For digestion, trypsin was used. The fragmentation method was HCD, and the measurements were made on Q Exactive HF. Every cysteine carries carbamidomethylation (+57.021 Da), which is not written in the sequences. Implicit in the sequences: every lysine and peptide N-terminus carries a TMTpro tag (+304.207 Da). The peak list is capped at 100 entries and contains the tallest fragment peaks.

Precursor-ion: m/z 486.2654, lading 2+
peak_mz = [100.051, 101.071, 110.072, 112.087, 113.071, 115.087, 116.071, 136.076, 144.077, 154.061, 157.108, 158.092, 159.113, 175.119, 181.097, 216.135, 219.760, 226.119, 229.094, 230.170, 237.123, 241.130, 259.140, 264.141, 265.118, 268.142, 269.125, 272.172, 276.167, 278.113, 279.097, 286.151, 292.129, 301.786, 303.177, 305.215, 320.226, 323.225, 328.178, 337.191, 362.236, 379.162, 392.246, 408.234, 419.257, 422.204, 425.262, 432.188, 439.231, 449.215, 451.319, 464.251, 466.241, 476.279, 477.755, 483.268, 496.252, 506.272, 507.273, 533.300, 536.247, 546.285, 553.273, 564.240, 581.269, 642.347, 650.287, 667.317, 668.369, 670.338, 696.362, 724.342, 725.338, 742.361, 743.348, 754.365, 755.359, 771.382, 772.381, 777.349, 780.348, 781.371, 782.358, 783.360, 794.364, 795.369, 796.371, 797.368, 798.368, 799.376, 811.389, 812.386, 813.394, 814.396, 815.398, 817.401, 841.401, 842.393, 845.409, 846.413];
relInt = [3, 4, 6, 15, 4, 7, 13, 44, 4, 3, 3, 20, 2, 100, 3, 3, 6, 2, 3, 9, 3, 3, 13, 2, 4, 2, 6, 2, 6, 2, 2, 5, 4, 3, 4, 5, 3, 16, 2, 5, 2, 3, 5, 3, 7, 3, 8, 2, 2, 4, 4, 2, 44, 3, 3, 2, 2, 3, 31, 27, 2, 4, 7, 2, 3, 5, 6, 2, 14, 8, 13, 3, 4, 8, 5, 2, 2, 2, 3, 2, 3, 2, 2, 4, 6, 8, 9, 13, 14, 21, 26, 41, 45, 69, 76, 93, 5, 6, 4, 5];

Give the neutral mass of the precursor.
Taking the proton mass 1.00728 off the m/z and then multiplying by 2 gives 970.516 Da.

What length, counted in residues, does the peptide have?
Number of residues: 7.

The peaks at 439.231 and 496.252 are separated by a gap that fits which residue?
Observed difference: 57.021. Matching residue: glycine (G). Residue mass: 57.021.

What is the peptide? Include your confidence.
GGGGYTR, 99%

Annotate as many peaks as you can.
ion	m/z
y1 +R	175.119
y2 +T	276.167
y3 +Y	439.231
y4 +G	496.252
y5 +G	553.273
b1 +G	362.236
b2 +G	419.257
b3 +G	476.279
b4 +G	533.300
b5 +Y	696.362
y1-H2O	157.108
y1-NH3	158.092
y2-NH3	259.140
y3-NH3	422.204
y5-NH3	536.247
a5	668.369
parent-NH3 2+	477.755
int(GGY)	278.113
int(GGYT)	379.162
imm(R-NH3)	112.087
imm(Y)	136.076
tag ion	305.215

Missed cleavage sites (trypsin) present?
No, none.

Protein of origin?
Proline-rich receptor-like protein kinase PERK13 (PERK13, Q9CAL8), residues 318 to 324 (other genes whose proteins hold it: 2).

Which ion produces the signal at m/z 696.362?
The ion b5 accounts for m/z 696.362: the first 5 residues (GGGGY), charge 1+.

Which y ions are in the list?
y1, y2, y3, y4 and y5.